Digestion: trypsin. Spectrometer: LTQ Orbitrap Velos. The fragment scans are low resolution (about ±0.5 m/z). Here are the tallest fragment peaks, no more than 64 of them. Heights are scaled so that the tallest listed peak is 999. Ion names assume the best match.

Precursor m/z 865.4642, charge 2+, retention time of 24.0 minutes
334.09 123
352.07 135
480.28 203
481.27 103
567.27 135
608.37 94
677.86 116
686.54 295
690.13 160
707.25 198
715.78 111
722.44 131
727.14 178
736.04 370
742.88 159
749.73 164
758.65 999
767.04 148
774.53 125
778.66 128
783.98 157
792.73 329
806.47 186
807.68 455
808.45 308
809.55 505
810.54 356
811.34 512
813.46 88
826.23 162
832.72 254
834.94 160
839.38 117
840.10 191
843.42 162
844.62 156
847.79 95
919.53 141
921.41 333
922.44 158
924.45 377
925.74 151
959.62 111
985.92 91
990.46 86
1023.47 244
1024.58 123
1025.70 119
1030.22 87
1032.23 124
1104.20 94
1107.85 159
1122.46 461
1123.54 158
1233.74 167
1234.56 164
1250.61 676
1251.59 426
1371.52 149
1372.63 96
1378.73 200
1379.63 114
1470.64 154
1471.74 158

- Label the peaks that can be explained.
  y6: 722.44
y7: 809.55
y8: 924.45
y9: 1023.47
y10: 1122.46
y11: 1250.61
y12: 1378.73
y13++: 758.65
b3: 352.07
b4: 480.28
b5: 608.37
b6: 707.25
b7: 806.47
b8: 921.41
b12: 1371.52
b13: 1470.64
b13++: 736.04
b3-H2O: 334.09
b9-H2O: 990.46
b8 isotope: 922.44
y9 isotope: 1024.58
y10 isotope: 1123.54
y11 isotope: 1251.59
b12 isotope: 1372.63
y12 isotope: 1379.63
b13 isotope: 1471.74

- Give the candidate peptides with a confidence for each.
  DVHKQVVDSAYEVIK - 99%